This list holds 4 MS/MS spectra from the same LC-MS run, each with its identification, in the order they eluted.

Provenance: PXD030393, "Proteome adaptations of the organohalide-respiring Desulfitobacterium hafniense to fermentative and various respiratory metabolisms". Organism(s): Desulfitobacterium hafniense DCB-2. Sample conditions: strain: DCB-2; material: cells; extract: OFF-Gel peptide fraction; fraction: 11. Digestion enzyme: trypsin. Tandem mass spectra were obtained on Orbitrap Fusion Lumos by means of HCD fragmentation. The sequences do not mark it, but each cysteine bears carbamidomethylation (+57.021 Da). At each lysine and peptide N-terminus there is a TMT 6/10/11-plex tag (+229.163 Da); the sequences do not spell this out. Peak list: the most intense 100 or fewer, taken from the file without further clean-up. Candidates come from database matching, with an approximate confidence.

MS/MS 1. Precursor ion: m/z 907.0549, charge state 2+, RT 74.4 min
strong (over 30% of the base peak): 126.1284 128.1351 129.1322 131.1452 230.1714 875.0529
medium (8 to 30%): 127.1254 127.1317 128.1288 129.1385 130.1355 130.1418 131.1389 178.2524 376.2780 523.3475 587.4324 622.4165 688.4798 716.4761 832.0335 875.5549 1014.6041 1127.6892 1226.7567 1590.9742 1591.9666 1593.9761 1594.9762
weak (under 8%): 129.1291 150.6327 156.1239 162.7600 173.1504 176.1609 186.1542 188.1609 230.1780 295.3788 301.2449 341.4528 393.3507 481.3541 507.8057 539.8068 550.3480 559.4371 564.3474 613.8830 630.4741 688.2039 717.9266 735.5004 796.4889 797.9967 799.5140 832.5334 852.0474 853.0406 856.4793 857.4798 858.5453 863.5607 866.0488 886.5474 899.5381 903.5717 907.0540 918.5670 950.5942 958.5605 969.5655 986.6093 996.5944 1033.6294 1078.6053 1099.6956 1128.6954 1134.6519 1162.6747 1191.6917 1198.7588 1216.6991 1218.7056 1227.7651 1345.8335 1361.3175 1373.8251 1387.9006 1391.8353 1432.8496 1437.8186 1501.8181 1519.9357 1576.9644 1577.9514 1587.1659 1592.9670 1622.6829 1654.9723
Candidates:
#1 KEM[+15.9949]SQIVFK | high
Theoretical neutral mass: 1812.0788 Da | Protein match: Nitroreductase (Dhaf_0372, B8G1R6)
Fragment ions:
376.2780	y1 +K
523.3475	y2 +F
622.4165	y3 +V
735.5004	y4 +I
863.5607	y5 +Q
950.5942	y6 +S
587.4324	b1 +K
716.4761	b2 +E
1078.6053	b5 +M[+15.9949]SQ
539.8068	b5²⁺
1191.6917	b6 +I
1437.8186	b8 +VF
1033.6294	y7-CH4SO
1162.6747	y8-CH4SO
799.5140	b3-CH4SO
886.5474	b4-CH4SO
1014.6041	b5-CH4SO
1127.6892	b6-CH4SO
1226.7567	b7-CH4SO
1373.8251	b8-CH4SO
559.4371	a1
688.4798	a2
875.0529	parent-CH4SO²⁺
907.0540	parent²⁺
230.1714	intact tag
126.1284	tag reporter
127.1254	tag reporter
127.1317	tag reporter
128.1288	tag reporter
128.1351	tag reporter
129.1291	tag reporter
129.1322	tag reporter
129.1385	tag reporter
130.1355	tag reporter
130.1418	tag reporter
131.1389	tag reporter
131.1452	tag reporter
875.5549	parent-CH4SO²⁺ M+1
1128.6954	b6-CH4SO M+1
1227.7651	b7-CH4SO M+1

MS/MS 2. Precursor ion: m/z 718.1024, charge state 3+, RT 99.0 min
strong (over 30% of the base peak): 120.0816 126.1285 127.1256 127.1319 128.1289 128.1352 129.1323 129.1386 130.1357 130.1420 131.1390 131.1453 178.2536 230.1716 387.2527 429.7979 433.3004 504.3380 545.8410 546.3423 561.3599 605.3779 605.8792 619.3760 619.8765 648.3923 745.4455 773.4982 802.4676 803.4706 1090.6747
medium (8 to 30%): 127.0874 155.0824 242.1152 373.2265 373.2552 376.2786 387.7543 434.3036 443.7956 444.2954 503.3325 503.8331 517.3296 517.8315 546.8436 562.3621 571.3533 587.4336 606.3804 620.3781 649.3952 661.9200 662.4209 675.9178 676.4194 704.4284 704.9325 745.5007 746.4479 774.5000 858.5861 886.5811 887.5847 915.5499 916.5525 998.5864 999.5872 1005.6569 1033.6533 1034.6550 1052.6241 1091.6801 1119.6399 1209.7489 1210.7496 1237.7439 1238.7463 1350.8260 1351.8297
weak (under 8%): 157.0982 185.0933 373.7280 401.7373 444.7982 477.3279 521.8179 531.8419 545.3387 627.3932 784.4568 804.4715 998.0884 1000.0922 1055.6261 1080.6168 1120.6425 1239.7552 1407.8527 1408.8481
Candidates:
#1 KGEIFGFLGPSGAGK | high
Theoretical neutral mass: 2151.2661 Da | Protein match: ABC transporter related (Dhaf_2001, B8FRC3)
Fragment ions:
376.2786	y1 +K
433.3004	y2 +G
504.3380	y3 +A
561.3599	y4 +G
648.3923	y5 +S
745.4455	y6 +P
373.2265	y6²⁺
802.4676	y7 +G
401.7373	y7²⁺
915.5499	y8 +L
1119.6399	y10 +GF
587.4336	b1 +K
773.4982	b3 +GE
387.2527	b3²⁺
886.5811	b4 +I
443.7956	b4²⁺
1033.6533	b5 +F
517.3296	b5²⁺
1090.6747	b6 +G
545.8410	b6²⁺
1237.7439	b7 +F
619.3760	b7²⁺
1350.8260	b8 +L
675.9178	b8²⁺
1407.8527	b9 +G
704.4284	b9²⁺
784.4568	y7-H2O
745.5007	a3
858.5861	a4
1005.6569	a5
1209.7489	a7
127.0874	GP-CO internal
155.0824	GP internal
157.0982	PS-CO internal
185.0933	PS internal
242.1152	GPS internal
120.0816	immonium F
230.1716	intact tag
126.1285	tag reporter
127.1256	tag reporter
127.1319	tag reporter
128.1289	tag reporter
128.1352	tag reporter
129.1323	tag reporter
129.1386	tag reporter
130.1357	tag reporter
130.1420	tag reporter
131.1390	tag reporter
131.1453	tag reporter
373.7280	y6²⁺ M+1
387.7543	b3²⁺ M+1
434.3036	y2 M+1
444.2954	b4²⁺ M+1
444.7982	b4²⁺ M+2
517.8315	b5²⁺ M+1
546.3423	b6²⁺ M+1
546.8436	b6²⁺ M+2
562.3621	y4 M+1
619.8765	b7²⁺ M+1
620.3781	b7²⁺ M+2
649.3952	y5 M+1
676.4194	b8²⁺ M+1
704.9325	b9²⁺ M+1
746.4479	y6 M+1
774.5000	b3 M+1
803.4706	y7 M+1
804.4715	y7 M+2
887.5847	b4 M+1
916.5525	y8 M+1
1034.6550	b5 M+1
1091.6801	b6 M+1
1120.6425	y10 M+1
1210.7496	a7 M+1
1238.7463	b7 M+1
1239.7552	b7 M+2
1351.8297	b8 M+1
1408.8481	b9 M+1

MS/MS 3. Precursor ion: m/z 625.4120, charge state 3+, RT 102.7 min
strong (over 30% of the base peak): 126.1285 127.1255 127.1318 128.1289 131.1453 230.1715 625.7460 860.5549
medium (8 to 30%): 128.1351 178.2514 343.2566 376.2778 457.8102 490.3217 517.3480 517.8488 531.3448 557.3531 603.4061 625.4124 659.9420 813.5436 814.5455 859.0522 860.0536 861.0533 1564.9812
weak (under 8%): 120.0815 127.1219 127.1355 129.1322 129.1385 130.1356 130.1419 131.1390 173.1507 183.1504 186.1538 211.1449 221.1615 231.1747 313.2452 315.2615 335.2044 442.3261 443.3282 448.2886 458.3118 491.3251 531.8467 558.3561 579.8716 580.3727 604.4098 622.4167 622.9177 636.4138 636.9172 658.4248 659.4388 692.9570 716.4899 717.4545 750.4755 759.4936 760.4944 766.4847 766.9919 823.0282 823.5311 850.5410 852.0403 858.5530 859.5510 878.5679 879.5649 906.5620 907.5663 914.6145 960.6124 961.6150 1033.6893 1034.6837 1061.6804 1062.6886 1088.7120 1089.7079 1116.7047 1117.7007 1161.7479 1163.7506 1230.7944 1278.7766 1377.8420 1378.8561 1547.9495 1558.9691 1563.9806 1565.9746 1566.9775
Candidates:
#1 LVDKFPILNK | high
Theoretical neutral mass: 1873.2009 Da | Protein match: DoxX family protein (Dhaf_1362, B8G2A0)
Fragment ions:
376.2778	y1 +K
490.3217	y2 +N
603.4061	y3 +L
716.4899	y4 +I
813.5436	y5 +P
960.6124	y6 +F
659.4388	y7²⁺ +K
766.4847	y9²⁺ +VD
343.2566	b1 +L
442.3261	b2 +V
557.3531	b3 +D
914.6145	b4 +K
457.8102	b4²⁺
1061.6804	b5 +F
531.3448	b5²⁺
579.8716	b6²⁺ +P
636.4138	b7²⁺ +I
692.9570	b8²⁺ +L
315.2615	a1
1033.6893	a5
625.4124	parent³⁺
120.0815	immonium F
230.1715	intact tag
126.1285	tag reporter
127.1219	tag reporter
127.1255	tag reporter
127.1318	tag reporter
127.1355	tag reporter
128.1289	tag reporter
128.1351	tag reporter
129.1322	tag reporter
129.1385	tag reporter
130.1356	tag reporter
130.1419	tag reporter
131.1390	tag reporter
131.1453	tag reporter
231.1747	intact tag M+1
443.3282	b2 M+1
458.3118	b4²⁺ M+1
491.3251	y2 M+1
531.8467	b5²⁺ M+1
558.3561	b3 M+1
580.3727	b6²⁺ M+1
604.4098	y3 M+1
636.9172	b7²⁺ M+1
814.5455	y5 M+1
961.6150	y6 M+1
1034.6837	a5 M+1
1062.6886	b5 M+1

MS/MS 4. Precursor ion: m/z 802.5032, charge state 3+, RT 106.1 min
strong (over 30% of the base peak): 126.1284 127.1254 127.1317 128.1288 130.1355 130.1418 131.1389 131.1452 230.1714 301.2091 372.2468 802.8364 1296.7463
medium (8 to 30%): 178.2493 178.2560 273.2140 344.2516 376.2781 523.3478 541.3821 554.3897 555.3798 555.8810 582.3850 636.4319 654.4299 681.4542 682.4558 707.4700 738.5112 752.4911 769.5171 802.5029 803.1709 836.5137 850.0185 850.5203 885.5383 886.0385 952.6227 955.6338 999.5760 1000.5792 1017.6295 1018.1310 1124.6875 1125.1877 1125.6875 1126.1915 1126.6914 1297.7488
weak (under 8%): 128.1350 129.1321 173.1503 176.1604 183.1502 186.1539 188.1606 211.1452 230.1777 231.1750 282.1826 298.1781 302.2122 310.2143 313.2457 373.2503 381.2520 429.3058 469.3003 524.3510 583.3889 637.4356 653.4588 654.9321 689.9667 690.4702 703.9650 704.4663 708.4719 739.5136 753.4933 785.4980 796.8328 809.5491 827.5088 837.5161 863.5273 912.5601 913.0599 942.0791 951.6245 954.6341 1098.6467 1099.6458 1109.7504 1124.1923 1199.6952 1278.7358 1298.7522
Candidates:
#1 AAPIVAKPTVYEAIFK | high
Theoretical neutral mass: 2404.4702 Da | Protein match: L-lactate permease (Dhaf_3406, B8FPJ2)
Fragment ions:
376.2781	y1 +K
523.3478	y2 +F
636.4319	y3 +I
707.4700	y4 +A
836.5137	y5 +E
999.5760	y6 +Y
1098.6467	y7 +V
1199.6952	y8 +T
1296.7463	y9 +P
827.5088	y10²⁺ +K
912.5601	y12²⁺ +VA
1017.6295	y14²⁺ +PI
301.2091	b1 +A
372.2468	b2 +A
469.3003	b3 +P
582.3850	b4 +I
681.4542	b5 +V
752.4911	b6 +A
1109.7504	b7 +K
555.3798	b7²⁺
654.4299	b9²⁺ +PT
703.9650	b10²⁺ +V
785.4980	b11²⁺ +Y
850.0185	b12²⁺ +E
885.5383	b13²⁺ +A
942.0791	b14²⁺ +I
1278.7358	y9-H2O
273.2140	a1
344.2516	a2
554.3897	a4
653.4588	a5
796.8328	parent-NH3³⁺
802.5029	parent³⁺
183.1502	PI-CO internal
211.1452	PI internal
282.1826	API internal
298.1781	PTV internal
310.2143	PIV internal
381.2520	APIV internal
429.3058	AK internal
738.5112	PIVAK internal
230.1714	intact tag
126.1284	tag reporter
127.1254	tag reporter
127.1317	tag reporter
128.1288	tag reporter
128.1350	tag reporter
129.1321	tag reporter
130.1355	tag reporter
130.1418	tag reporter
131.1389	tag reporter
131.1452	tag reporter
231.1750	intact tag M+1
302.2122	b1 M+1
373.2503	b2 M+1
524.3510	y2 M+1
555.8810	b7²⁺ M+1
583.3889	b4 M+1
637.4356	y3 M+1
654.9321	b9²⁺ M+1
682.4558	b5 M+1
704.4663	b10²⁺ M+1
708.4719	y4 M+1
739.5136	PIVAK internal M+1
753.4933	b6 M+1
837.5161	y5 M+1
850.5203	b12²⁺ M+1
886.0385	b13²⁺ M+1
913.0599	y12²⁺ M+1
1000.5792	y6 M+1
1018.1310	y14²⁺ M+1
1099.6458	y7 M+1
1297.7488	y9 M+1
1298.7522	y9 M+2